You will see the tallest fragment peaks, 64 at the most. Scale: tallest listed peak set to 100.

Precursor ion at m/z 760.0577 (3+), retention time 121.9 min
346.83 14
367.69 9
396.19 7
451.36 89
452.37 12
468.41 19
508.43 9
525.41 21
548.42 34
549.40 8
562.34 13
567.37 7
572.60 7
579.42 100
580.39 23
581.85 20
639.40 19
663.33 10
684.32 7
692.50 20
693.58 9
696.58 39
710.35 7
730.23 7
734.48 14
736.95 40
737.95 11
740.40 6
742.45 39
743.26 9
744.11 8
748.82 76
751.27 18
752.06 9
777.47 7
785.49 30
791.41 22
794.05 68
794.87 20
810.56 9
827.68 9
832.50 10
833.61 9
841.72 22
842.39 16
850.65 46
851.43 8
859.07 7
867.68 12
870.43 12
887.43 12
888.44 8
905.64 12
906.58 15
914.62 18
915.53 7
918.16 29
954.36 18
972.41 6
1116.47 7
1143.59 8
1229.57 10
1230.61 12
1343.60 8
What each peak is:
346.83	y3++
451.36	y1+
452.37	y1+ 13C
468.41	y5++
525.41	y6++
562.34	y2-NH3+
579.42	y2+
580.39	y2+ 13C
581.85	y7++
639.40	y8++
663.33	b12-H2O++
692.50	y3+
693.58	y3+ 13C
696.58	y9++
794.05	b14++
850.65	b15++
867.68	y12++
887.43	b8+
888.44	b8+ 13C
905.64	b16-H2O++
914.62	b16++
918.16	y13++
1116.47	b10+
1229.57	b11+
1343.60	b12+
Top candidate: ENSLTDNLNDLNNELQK[+304.2071] (prob. 99%)
Molecular formula: C88[13C]7H157N25[15N]2O37 | Calculated mass: 2277.1409 Da | Mass error: +4.5 ppm | Species: Homo sapiens | Stretches of unproven order: E1-L4, D6-L8, N13-E14

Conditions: Sample organism: Homo sapiens. The peptides come from proteins digested with trypsin. Acquired on Orbitrap Fusion with CID. Expect fragment mass errors of up to 0.5 m/z.